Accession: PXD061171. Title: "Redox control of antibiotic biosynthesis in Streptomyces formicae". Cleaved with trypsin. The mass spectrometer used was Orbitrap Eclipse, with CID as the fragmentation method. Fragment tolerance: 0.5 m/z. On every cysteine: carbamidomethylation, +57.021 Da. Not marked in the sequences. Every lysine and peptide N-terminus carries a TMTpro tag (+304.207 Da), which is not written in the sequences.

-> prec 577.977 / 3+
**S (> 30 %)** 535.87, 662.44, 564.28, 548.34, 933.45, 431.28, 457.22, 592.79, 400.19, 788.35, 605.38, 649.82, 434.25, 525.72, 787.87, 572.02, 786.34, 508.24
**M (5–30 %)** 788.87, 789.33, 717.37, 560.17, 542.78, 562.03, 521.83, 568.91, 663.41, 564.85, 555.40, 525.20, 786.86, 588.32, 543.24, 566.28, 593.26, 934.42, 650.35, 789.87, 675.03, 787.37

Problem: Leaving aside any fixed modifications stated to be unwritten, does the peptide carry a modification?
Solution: None to report.

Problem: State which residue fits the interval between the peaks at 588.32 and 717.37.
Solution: Peak-to-peak difference 129.05; matches glutamate (E), residue mass 129.04.

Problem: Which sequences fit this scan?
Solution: EPGESEHGGPK
Assignment confidence: firm, 99%

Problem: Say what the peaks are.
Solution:
  548.34 y2 +PK
  605.38 y3 +G
  662.44 y4 +G
  400.19 y5²⁺ +H
  508.24 y7²⁺ +SE
  649.82 y10²⁺ +PGE
  434.25 b1 +E
  588.32 b3 +PG
  717.37 b4 +E
  933.45 b6 +SE
  535.87 b7²⁺ +H
  564.28 b8²⁺ +G
  592.79 b9²⁺ +G
  555.40 b8-H2O²⁺
  572.02 p-H2O³⁺
  663.41 y4 iso1
  934.42 b6 iso1

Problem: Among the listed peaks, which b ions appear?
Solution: b1, b3, b4, b6, b7, b8 and b9.